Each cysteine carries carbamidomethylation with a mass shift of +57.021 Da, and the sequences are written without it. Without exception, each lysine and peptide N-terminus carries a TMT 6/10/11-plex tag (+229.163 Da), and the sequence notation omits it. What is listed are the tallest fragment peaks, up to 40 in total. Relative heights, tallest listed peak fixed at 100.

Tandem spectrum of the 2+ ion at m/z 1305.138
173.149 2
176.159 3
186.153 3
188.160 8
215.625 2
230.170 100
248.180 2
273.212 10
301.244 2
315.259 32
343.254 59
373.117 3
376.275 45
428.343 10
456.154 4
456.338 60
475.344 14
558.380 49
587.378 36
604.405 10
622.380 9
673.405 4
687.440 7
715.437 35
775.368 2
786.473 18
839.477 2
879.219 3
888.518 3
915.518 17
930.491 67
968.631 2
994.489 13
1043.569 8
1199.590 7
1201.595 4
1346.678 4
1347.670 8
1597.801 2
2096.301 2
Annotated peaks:
intact tag	230.17
a1	315.26
b1	343.25
internal DPC	373.12
y1	376.28
a2	428.34
b2	456.34
y2	475.34
y3-64	558.38
b3	587.38
y3	622.38
y4-64	673.41
a4	687.44
b4	715.44
b5	786.47
b6	915.52
y6-64	930.49
y6	994.49
b7	1043.57
y9-64	1199.59
b10	1346.68
First choice: LLMQAEQTSDGPDPCDM(ox)VK
ID confidence: 0.99
Mods: oxidation on M17; Elemental formula: C103[13C]8H183N25[15N]2O38S3; Calculated monoisotopic mass: 2608.2589 Da; Intensity explained: 89%; From protein: Voltage-dependent calcium channel subunit alpha-2/delta-1 (Cacna2d1, O08532); Measured neutral mass: 2608.261 Da; Residues whose order the peaks leave open: T8-D10, G11-D13, P14-D16

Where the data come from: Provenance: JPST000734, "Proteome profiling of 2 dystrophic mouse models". The material is from Mus musculus. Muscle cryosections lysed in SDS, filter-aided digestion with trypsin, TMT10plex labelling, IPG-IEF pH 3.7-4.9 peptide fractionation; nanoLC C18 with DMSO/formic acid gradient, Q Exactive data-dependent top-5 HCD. Recorded for this sample: strain: C57BL/6 background; material: tibialis anterior muscle; health: mixed: healthy and Duchenne muscular dystrophy models; time: 16 weeks of age; multiplexed genotypes: wild type, mdx, mdx52 (3 mice each); fraction: IEF fraction 09. The proteins underwent trypsin digestion. Measured on Q Exactive (HCD).